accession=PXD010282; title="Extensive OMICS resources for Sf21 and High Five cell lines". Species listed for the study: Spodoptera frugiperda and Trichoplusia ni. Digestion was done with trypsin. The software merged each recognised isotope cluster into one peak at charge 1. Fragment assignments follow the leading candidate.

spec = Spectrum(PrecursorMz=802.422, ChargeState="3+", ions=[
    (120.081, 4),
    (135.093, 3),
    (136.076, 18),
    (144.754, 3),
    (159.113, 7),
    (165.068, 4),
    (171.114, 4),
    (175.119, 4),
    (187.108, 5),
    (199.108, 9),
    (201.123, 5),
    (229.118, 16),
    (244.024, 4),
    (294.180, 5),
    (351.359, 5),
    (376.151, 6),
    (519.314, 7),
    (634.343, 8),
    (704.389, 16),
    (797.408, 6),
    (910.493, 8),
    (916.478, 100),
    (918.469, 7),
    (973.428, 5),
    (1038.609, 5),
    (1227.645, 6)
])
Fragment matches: y1 +R at 175.119 | b2 +TV at 201.123 | b9 at 916.478 | EV internal at 229.118
Interpretation: TVTEETAALQSKTTKLEVDNAR
Confidence: 60%
Other contenders: -